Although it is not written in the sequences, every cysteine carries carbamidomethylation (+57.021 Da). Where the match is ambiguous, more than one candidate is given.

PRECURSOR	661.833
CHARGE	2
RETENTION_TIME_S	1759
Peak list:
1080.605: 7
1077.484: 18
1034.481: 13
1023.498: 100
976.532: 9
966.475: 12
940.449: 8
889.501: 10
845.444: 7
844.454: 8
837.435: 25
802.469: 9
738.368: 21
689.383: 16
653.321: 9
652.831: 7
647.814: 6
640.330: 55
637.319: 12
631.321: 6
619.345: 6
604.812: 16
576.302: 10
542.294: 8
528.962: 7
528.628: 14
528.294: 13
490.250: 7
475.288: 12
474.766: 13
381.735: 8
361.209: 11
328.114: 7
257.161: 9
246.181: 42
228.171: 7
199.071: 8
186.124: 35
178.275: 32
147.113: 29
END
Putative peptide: [+43.0058]-AGKGEVTFEDVK
Probability correct: 90%
Modifications: carbamylation on the N-terminus
Formula: C57H91N15O21
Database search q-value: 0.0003
Precursor neutral mass: 1321.651 Da
Order taken from the database: none
Peak assignments: [(147.113, "y1"), (186.124, "int GK"), (228.171, "y2-H2O"), (246.181, "y2"), (361.209, "y3"), (490.250, "y4"), (576.302, "y10++"), (604.812, "y11++"), (637.319, "y5"), (652.831, "precursor-H2O++"), (653.321, "precursor-NH3++"), (738.368, "y6"), (837.435, "y7"), (966.475, "y8"), (1023.498, "y9"), (1077.484, "b10")]

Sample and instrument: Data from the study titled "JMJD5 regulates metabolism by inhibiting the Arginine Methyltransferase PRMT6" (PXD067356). Organisms in this study: Homo sapiens and Mus musculus. Recorded for this sample: genotype: JMJD5 catalytically dead mutant. The protease used was trypsin. Fragmentation by HCD; spectra measured on Orbitrap Fusion Lumos.